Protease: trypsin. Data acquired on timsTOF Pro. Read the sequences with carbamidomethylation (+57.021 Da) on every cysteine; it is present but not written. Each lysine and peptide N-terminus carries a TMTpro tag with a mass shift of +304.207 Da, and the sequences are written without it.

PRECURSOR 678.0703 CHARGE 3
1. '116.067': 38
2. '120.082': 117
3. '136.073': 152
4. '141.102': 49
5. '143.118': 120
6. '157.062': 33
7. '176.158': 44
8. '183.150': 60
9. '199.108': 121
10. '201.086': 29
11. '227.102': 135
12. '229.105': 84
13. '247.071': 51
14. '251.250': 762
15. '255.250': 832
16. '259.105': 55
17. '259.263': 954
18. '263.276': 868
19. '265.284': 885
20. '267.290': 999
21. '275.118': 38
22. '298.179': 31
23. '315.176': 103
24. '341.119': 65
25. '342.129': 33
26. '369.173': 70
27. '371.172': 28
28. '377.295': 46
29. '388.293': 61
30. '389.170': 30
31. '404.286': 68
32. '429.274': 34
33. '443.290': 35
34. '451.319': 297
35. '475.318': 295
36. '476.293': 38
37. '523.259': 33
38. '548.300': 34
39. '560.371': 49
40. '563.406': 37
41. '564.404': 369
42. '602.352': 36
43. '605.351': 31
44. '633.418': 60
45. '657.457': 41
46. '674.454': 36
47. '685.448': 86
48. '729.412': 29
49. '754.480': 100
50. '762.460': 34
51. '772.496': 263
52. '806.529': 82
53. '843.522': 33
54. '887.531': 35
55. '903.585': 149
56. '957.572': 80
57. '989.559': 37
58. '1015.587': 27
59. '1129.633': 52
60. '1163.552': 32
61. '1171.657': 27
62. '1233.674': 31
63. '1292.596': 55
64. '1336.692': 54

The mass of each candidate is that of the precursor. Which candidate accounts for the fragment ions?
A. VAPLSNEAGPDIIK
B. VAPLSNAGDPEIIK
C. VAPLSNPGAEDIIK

Candidate B.

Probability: 99%
Annotation: [(404.286, "b1"), (443.290, "y5-H2O²⁺"), (451.319, "y1"), (475.318, "b2"), (564.404, "y2"), (685.448, "b4"), (754.480, "b5-H2O"), (772.496, "b5"), (806.529, "y4"), (903.585, "y5"), (957.572, "b7"), (1129.633, "b9")]